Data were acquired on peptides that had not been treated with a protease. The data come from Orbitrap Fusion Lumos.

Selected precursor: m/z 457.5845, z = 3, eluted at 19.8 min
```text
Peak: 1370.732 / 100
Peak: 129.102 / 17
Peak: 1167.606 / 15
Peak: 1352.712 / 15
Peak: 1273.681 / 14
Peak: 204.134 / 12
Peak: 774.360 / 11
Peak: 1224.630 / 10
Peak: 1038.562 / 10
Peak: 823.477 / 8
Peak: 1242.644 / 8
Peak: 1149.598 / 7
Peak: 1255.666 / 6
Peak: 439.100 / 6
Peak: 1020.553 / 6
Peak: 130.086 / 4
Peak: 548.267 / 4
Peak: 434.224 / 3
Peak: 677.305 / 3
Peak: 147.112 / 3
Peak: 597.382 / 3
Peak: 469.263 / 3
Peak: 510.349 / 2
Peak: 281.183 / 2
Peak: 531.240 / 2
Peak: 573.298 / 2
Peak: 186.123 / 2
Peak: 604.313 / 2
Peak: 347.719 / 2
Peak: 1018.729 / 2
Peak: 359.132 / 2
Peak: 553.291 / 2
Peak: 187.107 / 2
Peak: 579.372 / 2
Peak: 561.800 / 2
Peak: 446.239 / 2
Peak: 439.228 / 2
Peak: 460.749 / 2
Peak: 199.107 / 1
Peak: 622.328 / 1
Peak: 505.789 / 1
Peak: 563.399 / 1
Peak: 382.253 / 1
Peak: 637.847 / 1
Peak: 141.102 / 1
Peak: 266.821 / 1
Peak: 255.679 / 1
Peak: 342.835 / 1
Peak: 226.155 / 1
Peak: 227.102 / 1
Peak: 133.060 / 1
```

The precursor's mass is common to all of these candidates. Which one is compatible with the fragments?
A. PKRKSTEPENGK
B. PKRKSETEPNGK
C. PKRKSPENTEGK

C (PKRKSPENTEGK). Number of matched b and y ions: 12 for A, 12 for B and 19 for C.

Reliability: high, 99%
Identified fragments: 129.102 [y1-18]; 130.086 [y1-17]; 147.112 [y1]; 186.123 [y2-18]; 187.107 [y2-17]; 199.107 [int PE-28]; 204.134 [y2]; 226.155 [b2]; 227.102 [int PE]; 255.679 [b4^2]; 347.719 [b6^2]; 382.253 [b3]; 434.224 [y4]; 460.749 [b8-17^2]; 469.263 [b8^2]; 510.349 [b4]; 531.240 [y5-17]; 548.267 [y5]; 573.298 [y10^2]; 579.372 [b5-18]; 597.382 [b5]; 677.305 [y6]; 774.360 [y7]; 823.477 [b7]; 1020.553 [b9-18]; 1038.562 [b9]; 1149.598 [b10-18]; 1167.606 [b10]; 1224.630 [b11]; 1255.666 [y11-18]; 1273.681 [y11]; 1370.732 [p]